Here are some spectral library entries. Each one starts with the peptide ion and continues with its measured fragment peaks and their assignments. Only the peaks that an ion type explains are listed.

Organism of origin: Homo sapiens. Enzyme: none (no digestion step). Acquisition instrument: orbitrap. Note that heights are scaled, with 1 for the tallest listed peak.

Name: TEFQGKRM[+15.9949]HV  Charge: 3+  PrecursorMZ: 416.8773
101.070 : 0.13 [imm(Q)] / 102.055 : 0.11 [imm(E)] / 110.072 : 0.21 [imm(H)] / 118.087 : 0.05 [y1] / 120.081 : 0.27 [imm(F)] / 203.103 : 0.70 [a2] / 213.087 : 0.04 [b2-H2O] / 231.097 : 0.24 [b2]
410.879 : 0.06 [p-H2O+++] / 427.721 : 0.05 [y7-NH3++] / 436.231 : 0.16 [y7++] / 679.402 : 0.27 [y6-CH4SO] / 743.394 : 0.28 [y6] / 807.462 : 0.12 [y7-CH4SO] / 954.528 : 0.96 [y8-CH4SO] / 1018.527 : 1.00 [y8]
1083.570 : 0.32 [y9-CH4SO] / 1129.559 : 0.11 [y9-H2O] / 1147.569 : 0.31 [y9]
Est. probability: 99%

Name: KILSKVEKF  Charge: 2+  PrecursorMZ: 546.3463
84.044 : 0.03 [imm(E-H2O)] / 84.082 : 1.00 [imm(K-NH3)] / 86.097 : 0.23 [imm(L/I)] / 101.108 : 0.12 [a1] / 120.081 : 0.14 [imm(F)] / 166.087 : 0.07 [y1] / 214.192 : 0.04 [a2] / 224.177 : 0.06 [b2-H2O]
225.161 : 0.08 [b2-NH3] / 242.187 : 0.10 [b2] / 294.183 : 0.15 [y2] / 327.280 : 0.03 [a3] / 329.219 : 0.07 [int LSK] / 337.260 : 0.05 [b3-H2O] / 355.272 : 0.06 [b3] / 357.214 : 0.04 [int KVE]
423.225 : 0.08 [y3] / 428.290 : 0.16 [int LSKV] / 442.305 : 0.05 [b4] / 444.248 : 0.04 [int SKVE] / 522.295 : 0.07 [y4] / 537.348 : 0.04 [p-H2O++] / 650.392 : 0.06 [y5] / 737.426 : 0.30 [y6]
798.511 : 0.23 [b7] / 850.509 : 0.88 [y7] / 909.583 : 0.11 [b8-NH3] / 926.609 : 0.30 [b8] / 963.595 : 0.39 [y8]
Est. probability: 99%

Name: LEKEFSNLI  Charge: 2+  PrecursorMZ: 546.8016
84.082 : 0.04 [imm(K-NH3)] / 86.097 : 1.00 [imm(L/I)] / 87.056 : 0.03 [imm(N)] / 102.056 : 0.02 [imm(E)] / 120.081 : 0.14 [imm(F)] / 132.102 : 0.19 [y1] / 202.082 : 0.02 [int SN] / 215.140 : 0.07 [a2]
243.135 : 0.05 [b2] / 245.187 : 0.07 [y2] / 415.706 : 0.01 [b7-H2O++] / 416.199 : 0.02 [b7-NH3++] / 500.273 : 0.02 [b4] / 647.341 : 0.02 [b5] / 734.371 : 0.01 [b6] / 831.396 : 0.03 [b7-NH3]
833.442 : 0.03 [y7-NH3] / 962.483 : 0.02 [y8-NH3]
Est. probability: 99%